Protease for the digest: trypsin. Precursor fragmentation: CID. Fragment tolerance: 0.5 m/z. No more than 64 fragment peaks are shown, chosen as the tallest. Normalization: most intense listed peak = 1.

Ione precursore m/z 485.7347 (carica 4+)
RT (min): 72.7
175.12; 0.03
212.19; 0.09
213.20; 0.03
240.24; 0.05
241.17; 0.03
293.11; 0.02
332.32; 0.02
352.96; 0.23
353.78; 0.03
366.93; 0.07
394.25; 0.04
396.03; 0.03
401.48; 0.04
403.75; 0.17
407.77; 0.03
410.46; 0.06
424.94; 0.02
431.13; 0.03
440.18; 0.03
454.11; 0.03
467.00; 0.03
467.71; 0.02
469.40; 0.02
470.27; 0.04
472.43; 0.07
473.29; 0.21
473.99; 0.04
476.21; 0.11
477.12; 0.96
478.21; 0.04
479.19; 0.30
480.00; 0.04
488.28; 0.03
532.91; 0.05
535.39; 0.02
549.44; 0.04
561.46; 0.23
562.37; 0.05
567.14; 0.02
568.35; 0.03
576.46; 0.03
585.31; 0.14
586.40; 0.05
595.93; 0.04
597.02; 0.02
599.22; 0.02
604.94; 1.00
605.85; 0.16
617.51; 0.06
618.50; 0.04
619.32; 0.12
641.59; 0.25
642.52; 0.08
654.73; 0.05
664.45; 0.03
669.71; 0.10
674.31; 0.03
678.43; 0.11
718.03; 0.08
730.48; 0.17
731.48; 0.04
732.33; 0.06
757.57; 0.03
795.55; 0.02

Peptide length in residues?
A total of 16 residues.

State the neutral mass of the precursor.
The m/z less the proton mass (1.00728), all multiplied by 4, is 1938.910 Da.

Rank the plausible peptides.
KTEEPFSGNYLNHFEK - 0.99

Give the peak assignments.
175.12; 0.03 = ?
212.19; 0.09 = b2-H2O or y3++
213.20; 0.03 = ?
240.24; 0.05 = ?
241.17; 0.03 = ?
293.11; 0.02 = ?
332.32; 0.02 = ?
352.96; 0.23 = ?
353.78; 0.03 = ?
366.93; 0.07 = ?
394.25; 0.04 = ?
396.03; 0.03 = ?
401.48; 0.04 = ?
403.75; 0.17 = y10+++
407.77; 0.03 = ?
410.46; 0.06 = ?
424.94; 0.02 = ?
431.13; 0.03 = ?
440.18; 0.03 = ?
454.11; 0.03 = ?
467.00; 0.03 = ?
467.71; 0.02 = ?
469.40; 0.02 = ?
470.27; 0.04 = ?
472.43; 0.07 = ?
473.29; 0.21 = ?
473.99; 0.04 = ?
476.21; 0.11 = ?
477.12; 0.96 = ?
478.21; 0.04 = ?
479.19; 0.30 = ?
480.00; 0.04 = ?
488.28; 0.03 = b4
532.91; 0.05 = ?
535.39; 0.02 = ?
549.44; 0.04 = ?
561.46; 0.23 = y9++
562.37; 0.05 = ?
567.14; 0.02 = ?
568.35; 0.03 = ?
576.46; 0.03 = ?
585.31; 0.14 = b5
586.40; 0.05 = b5 13C
595.93; 0.04 = ?
597.02; 0.02 = ?
599.22; 0.02 = ?
604.94; 1.00 = y10++
605.85; 0.16 = ?
617.51; 0.06 = ?
618.50; 0.04 = ?
619.32; 0.12 = ?
641.59; 0.25 = ?
642.52; 0.08 = ?
654.73; 0.05 = ?
664.45; 0.03 = ?
669.71; 0.10 = ?
674.31; 0.03 = y5
678.43; 0.11 = y11++
718.03; 0.08 = ?
730.48; 0.17 = ?
731.48; 0.04 = ?
732.33; 0.06 = b6
757.57; 0.03 = ?
795.55; 0.02 = ?

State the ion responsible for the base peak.
The peak at m/z 604.94 is assigned to y10++, which represents the last 10 residues (SGNYLNHFEK), charge 2+.

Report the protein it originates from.
Peptide-methionine (R)-S-oxide reductase (CGI_10023132, K1RFH8), residues 82 to 97 (not unique: other genes encoding it, 1).

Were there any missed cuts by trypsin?
1 left uncut: after K1.